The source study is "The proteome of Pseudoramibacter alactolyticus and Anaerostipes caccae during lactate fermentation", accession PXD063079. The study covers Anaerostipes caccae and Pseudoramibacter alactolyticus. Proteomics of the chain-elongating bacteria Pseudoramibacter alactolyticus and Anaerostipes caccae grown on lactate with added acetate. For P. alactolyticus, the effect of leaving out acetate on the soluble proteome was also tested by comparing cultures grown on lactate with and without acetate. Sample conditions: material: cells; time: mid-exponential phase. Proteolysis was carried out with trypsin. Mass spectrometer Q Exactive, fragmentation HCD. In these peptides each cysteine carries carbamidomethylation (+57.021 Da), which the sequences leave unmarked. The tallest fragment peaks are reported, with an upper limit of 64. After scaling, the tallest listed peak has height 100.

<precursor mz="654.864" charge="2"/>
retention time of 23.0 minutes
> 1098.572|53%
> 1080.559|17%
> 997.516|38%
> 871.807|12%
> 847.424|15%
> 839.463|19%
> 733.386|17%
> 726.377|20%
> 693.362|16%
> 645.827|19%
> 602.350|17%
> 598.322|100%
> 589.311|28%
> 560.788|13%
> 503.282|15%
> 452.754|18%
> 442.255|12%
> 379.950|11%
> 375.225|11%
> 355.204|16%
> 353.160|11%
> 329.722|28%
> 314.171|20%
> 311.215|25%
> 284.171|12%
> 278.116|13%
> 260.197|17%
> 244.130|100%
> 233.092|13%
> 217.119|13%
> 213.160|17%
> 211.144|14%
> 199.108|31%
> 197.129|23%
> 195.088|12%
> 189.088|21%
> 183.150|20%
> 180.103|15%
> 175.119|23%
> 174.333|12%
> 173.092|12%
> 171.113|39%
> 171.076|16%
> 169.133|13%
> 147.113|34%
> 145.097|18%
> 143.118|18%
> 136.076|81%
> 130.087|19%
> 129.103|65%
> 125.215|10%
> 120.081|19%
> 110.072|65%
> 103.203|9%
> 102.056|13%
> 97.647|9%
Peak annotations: 147.113 = y1 | 284.171 = y2 | 355.204 = y3 | 726.377 = y6 | 839.463 = y7 | 1098.572 = y10 | 598.322 = y11²⁺ | 211.144 = b2 | 129.103 = y1-H2O | 130.087 = y1-NH3 | 1080.559 = y10-H2O | 589.311 = y11-H2O²⁺ | 183.150 = a2 | 314.171 = internal LEA | 102.056 = immonium E | 110.072 = immonium H
Candidate: IPTGTIELEAHK
Match probability: 99%
Mods: none
Theoretical neutral mass: 1307.7085 Da
Cleavages seen: 7 of 11
From protein: Aspartate--tRNA(Asp/Asn) ligase (aspS, B0MED8)
Protein's organism: Anaerostipes caccae
Measured neutral mass: 1307.713 Da
Residues whose order the peaks leave open: T3-T5, E7-E9